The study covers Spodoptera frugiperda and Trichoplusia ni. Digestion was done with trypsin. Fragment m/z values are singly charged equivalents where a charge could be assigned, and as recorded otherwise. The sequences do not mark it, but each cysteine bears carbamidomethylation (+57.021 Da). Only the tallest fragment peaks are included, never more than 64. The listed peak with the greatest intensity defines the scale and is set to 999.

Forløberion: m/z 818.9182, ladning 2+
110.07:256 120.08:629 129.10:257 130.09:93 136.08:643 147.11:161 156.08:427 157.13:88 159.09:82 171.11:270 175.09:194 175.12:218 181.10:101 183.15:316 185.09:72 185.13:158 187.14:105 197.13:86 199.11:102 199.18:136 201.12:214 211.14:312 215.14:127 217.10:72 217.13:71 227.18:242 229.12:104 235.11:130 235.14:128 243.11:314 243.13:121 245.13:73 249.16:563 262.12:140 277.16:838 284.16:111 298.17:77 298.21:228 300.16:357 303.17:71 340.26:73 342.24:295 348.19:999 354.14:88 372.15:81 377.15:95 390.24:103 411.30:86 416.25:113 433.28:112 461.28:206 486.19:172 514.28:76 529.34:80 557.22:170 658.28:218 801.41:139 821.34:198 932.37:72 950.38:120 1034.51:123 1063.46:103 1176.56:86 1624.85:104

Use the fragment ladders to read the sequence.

With m/z 818.9182 and charge 2+, the precursor has a neutral mass of 1635.822 Da.

y ladder (C-terminus first), start = water + proton (19.018):
y1 156.08: +137.06 = H
y2 243.11: +87.03 = S
y3 372.15: +129.04 = E
y4 486.19: +114.04 = N
y6 658.28: +172.09 = a gap, perhaps A + T
y7 821.34: +163.06 = Y
y8 950.38: +129.04 = E
y9 1063.46: +113.08 = L/I
y10 1176.56: +113.10 = L/I
From the last y ion up to MH+: 460.27 = an open gap

b ions: N-terminus first, starting mass one proton (1.007):
b2 277.16: +276.15 = a gap, perhaps L/I + Y
b3 348.19: +71.03 = A
b4 461.28: +113.09 = L/I

What the steps support is {276.15}ALLLEY{172.09}NESH; they leave the rest open. L = Leu or Ile.

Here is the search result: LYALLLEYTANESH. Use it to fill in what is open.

276.15 Da is LY, whose residues add up to 276.147.
172.09 Da is TA, whose residues add up to 172.085.
Its calculated mass is 1635.814 Da, and the precursor gives 1635.822.

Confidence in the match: very strong
Assignments:
156.08 → y1
243.11 → y2
372.15 → y3
486.19 → y4
658.28 → y6
821.34 → y7
950.38 → y8
1063.46 → y9
1176.56 → y10
277.16 → b2
348.19 → b3
461.28 → b4
354.14 → y3-H2O
932.37 → y8-H2O
249.16 → a2
433.28 → a4
157.13 → AL-CO internal
185.13 → AL internal
199.18 → LL-CO internal
215.14 → LE-CO internal
227.18 → LL internal
235.11 → YA internal
243.13 → LE internal
298.21 → ALL internal
340.26 → LLL internal
411.30 → ALLL internal
110.07 → imm(H)
136.08 → imm(Y)